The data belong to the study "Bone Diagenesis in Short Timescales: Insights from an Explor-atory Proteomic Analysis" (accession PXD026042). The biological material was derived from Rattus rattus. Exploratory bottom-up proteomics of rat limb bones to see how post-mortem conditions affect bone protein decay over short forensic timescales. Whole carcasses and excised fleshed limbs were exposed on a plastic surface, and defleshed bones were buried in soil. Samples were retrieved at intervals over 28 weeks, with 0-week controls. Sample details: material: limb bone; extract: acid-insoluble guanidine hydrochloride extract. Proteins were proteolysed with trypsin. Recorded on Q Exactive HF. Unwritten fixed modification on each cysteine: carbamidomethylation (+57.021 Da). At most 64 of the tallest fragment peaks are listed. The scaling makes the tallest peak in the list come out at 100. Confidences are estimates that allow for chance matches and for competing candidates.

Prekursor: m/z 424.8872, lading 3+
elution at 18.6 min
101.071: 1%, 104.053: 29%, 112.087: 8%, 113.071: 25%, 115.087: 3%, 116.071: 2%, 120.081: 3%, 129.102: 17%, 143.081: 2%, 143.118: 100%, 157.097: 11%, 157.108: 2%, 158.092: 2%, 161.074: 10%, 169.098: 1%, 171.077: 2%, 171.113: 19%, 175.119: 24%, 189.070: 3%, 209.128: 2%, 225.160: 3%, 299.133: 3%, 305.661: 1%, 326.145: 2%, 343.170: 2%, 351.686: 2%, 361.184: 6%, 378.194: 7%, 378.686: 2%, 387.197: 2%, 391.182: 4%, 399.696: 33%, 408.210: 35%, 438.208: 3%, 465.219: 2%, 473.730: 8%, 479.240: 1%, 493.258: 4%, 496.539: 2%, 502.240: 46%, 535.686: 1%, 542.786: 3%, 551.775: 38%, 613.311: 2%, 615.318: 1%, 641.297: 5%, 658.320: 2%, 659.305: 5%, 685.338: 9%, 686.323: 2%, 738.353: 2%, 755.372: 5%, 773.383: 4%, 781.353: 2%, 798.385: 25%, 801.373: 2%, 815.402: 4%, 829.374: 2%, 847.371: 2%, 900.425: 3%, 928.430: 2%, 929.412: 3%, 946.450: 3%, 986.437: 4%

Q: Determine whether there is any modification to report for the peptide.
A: Affirmative: oxidation on P6.

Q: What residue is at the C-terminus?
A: It is arginine (R).

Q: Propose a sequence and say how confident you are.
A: GIVGMP(+15.99)GQRGER
Certainty: almost certain, 99%

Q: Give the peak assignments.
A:
* 101.071 = immonium Q
* 104.053 = immonium M
* 112.087 = immonium R-NH3
* 129.102 = int VG-CO
* 143.081 = int P(+15.99)G-CO
* 143.118 = a2
* 157.097 = int VG
* 157.108 = y1-H2O
* 158.092 = y1-NH3
* 161.074 = int GM-CO
* 171.077 = int P(+15.99)G
* 171.113 = b2
* 175.119 = y1
* 189.070 = int GM
* 299.133 = int P(+15.99)GQ
* 343.170 = y3-H2O
* 351.686 = y6++
* 361.184 = y3
* 399.696 = y7-NH3++
* 408.210 = y7++
* 465.219 = y8-NH3++
* 473.730 = y8++
* 502.240 = y9++
* 551.775 = y10++
* 641.297 = int P(+15.99)GQRGE
* 685.338 = y6-NH3
* 738.353 = b8-H2O
* 798.385 = y7-NH3
* 946.450 = y8

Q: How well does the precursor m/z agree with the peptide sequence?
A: Theoretical m/z 424.8874; mass error -0.5 ppm.

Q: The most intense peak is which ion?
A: It is a2 at m/z 143.118: the first 2 residues (GI), charge 1+, minus CO.

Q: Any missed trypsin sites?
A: Total missed: 1 (after R9).